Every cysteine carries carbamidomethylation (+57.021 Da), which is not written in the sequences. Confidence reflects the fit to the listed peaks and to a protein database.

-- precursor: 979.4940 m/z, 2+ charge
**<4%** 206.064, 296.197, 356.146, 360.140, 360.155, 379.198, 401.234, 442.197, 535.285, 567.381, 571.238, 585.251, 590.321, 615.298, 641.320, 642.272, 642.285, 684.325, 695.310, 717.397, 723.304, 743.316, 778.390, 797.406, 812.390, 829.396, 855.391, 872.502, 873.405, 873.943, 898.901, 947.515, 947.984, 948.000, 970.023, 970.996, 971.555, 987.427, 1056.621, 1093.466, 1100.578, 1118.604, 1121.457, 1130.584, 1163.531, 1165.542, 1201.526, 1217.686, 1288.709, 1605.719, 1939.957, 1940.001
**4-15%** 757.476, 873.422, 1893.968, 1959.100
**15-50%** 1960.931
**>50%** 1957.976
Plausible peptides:
#1 FTEEYAVM(+15.99)VDPFRPLK	fairly confident
Calculated monoisotopic mass: 1956.9655 Da; Share of listed intensity explained: 51%; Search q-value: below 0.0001
Peaks accounted for:
m/z 360.155: b3-H2O
m/z 717.397: y12-H2O^2
m/z 723.304: b6-H2O
m/z 757.476: y6
m/z 872.502: y7
m/z 971.555: y8
m/z 987.427: b8
m/z 1100.578: y9-H2O
m/z 1118.604: y9
m/z 1201.526: b10
m/z 1217.686: y10
m/z 1288.709: y11
m/z 1957.976: p

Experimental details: The sample was taken from Chryseobacterium nematophagum. Sample conditions: material: culture supernatant (secreted proteins); time: overnight culture; extract: TCA precipitation. The proteins were cleaved with trypsin. Data were collected on timsTOF HT.